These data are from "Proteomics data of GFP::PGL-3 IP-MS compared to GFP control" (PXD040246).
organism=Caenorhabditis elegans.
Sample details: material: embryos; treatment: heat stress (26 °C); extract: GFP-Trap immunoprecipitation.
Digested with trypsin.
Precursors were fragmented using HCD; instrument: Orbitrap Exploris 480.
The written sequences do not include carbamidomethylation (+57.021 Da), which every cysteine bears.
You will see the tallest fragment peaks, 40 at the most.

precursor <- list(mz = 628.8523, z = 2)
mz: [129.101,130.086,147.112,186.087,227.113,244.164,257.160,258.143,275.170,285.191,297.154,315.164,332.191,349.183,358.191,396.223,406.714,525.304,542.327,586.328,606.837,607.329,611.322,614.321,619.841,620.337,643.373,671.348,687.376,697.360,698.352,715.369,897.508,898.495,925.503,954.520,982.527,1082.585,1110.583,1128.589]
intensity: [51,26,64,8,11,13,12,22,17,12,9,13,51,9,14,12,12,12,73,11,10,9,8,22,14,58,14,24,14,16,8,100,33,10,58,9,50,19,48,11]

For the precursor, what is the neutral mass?
1255.690 Da, from (m/z − 1.00728) × 2.

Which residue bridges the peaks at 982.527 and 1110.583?
The separation is 128.056, consistent with glutamine (Q) at residue mass 128.059.

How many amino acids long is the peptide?
The peptide has 11 residues.

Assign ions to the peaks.
y1 +K = 147.112 | y2 +Q = 275.170 | y3 +G = 332.191 | y5 +PL = 542.327 | y6 +T = 643.373 | b5 = 614.321 | b6 +T = 715.369 | b6^2 = 358.191 | b7^2 +P = 406.714 | b8 +L = 925.503 | b9 +G = 982.527 | b10 +Q = 1110.583 | y1-H2O = 129.101 | y1-NH3 = 130.086 | y2-H2O = 257.160 | y2-NH3 = 258.143 | y3-NH3 = 315.164 | y5-NH3 = 525.304 | b2-NH3 = 227.113 | b6-H2O = 697.360 | b6-H2O^2 = 349.183 | a5 = 586.328 | a6 = 687.376 | a8 = 897.508 | a10 = 1082.585 | precursor-H2O^2 = 619.841 | precursor-NH3^2 = 620.337 | int(GQ) = 186.087 | int(PLGQ) = 396.223

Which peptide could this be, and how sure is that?
SREQLTPLGQK
Match confidence: confident, 99%

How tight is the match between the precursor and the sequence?
The m/z calculates to 628.8515, so the error is +1.3 ppm.

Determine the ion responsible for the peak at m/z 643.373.
mz=643.373; ion=y6; description=the last 6 residues (TPLGQK), charge 1+

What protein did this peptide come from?
Moesin/ezrin/radixin homolog 1 (frm-1, G5EEG8), residues 4513 to 4523.

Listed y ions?
y1, y2, y3, y5 and y6.